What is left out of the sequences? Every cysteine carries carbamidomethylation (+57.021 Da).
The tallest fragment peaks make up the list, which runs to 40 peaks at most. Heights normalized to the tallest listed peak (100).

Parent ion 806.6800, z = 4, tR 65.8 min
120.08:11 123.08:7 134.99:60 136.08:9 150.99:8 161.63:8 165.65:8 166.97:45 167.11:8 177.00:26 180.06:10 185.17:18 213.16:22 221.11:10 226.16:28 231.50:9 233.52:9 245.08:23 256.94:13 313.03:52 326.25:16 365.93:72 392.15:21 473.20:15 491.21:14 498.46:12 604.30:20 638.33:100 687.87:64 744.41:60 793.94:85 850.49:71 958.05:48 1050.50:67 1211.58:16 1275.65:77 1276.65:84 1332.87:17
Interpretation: EDFVLDSEYLVTLLVIVPKPNYSQWQK (prob. 90%)
Calculated mass: 3222.6853 Da | Mass error: +1.7 ppm | Share of listed intensity explained: 65% | Protein match: V-type proton ATPase subunit C 2 (ATP6V1C2, Q8NEY4) | Protein positions: 172-198 | Species: Homo sapiens | Stretches of unproven order: E1-D2, D6-L13, P18-K19, P20-K27
Explained peaks:
120.08 → immonium F
136.08 → immonium Y
185.17 → internal-VL-CO
213.16 → internal-VL
226.16 → internal-PK
245.08 → b2
326.25 → internal-LLV
392.15 → b3
473.20 → b4-H2O
491.21 → b4
604.30 → b5
638.33 → y10^2
687.87 → y11^2
744.41 → y12^2
793.94 → y13^2
850.49 → y14^2
1050.50 → y8
1275.65 → y10
1276.65 → y10 isotope

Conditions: The sample was sourced from Homo sapiens. Proteolysis: trypsin. Tandem mass spectra were obtained by HCD.